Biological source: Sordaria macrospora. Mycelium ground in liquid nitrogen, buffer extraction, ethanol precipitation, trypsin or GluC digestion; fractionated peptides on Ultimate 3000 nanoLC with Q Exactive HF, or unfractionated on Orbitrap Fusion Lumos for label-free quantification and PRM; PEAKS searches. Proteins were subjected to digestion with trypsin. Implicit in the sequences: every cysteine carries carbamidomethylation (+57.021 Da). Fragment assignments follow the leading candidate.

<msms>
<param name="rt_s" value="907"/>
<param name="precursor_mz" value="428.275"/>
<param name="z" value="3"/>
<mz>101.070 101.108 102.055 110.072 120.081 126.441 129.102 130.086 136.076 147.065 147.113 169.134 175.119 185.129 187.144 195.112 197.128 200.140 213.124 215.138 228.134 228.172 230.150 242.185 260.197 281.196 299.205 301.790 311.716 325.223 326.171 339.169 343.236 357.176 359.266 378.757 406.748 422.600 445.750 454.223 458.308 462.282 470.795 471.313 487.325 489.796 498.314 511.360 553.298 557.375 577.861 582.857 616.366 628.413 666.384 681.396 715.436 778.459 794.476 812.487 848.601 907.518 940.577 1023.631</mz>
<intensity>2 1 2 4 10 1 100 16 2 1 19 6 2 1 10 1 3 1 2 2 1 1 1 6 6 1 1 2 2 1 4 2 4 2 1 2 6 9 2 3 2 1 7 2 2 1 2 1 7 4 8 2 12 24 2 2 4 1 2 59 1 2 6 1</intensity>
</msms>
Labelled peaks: 147.11 (y1 +K); 260.20 (y2 +L); 359.27 (y3 +V); 487.33 (y4 +Q); 616.37 (y5 +E); 715.44 (y6 +V); 812.49 (y7 +P); 406.75 (y7^2); 940.58 (y8 +K); 470.80 (y8^2); 577.86 (y10^2 +TL); 230.15 (b2 +KT); 343.24 (b3 +L); 129.10 (y1-H2O); 130.09 (y1-NH3); 242.19 (y2-H2O); 794.48 (y7-H2O); 462.28 (y8-NH3^2); 213.12 (b2-NH3); 325.22 (b3-H2O); 907.52 (b8-NH3); 101.11 (a1); 422.60 (precursor-NH3^3); 169.13 (int PV-CO); 187.14 (int TL-CO); 197.13 (int PV); 200.14 (int QV-CO); 215.14 (int TL); 228.13 (int QV); 326.17 (int PVE); 339.17 (int VEQ-H2O); 357.18 (int VEQ); 553.30 (int PVEQV); 666.38 (int PVEQVL); 101.07 (immonium Q); 102.06 (immonium E)
Best hit: KTLKPVEQVLK
Est. probability: 99%
Cleavages seen: 10 of 10 | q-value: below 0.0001 | Organism: Sordaria macrospora | Observed mass: 1281.803 Da | Order not shown by the fragments: none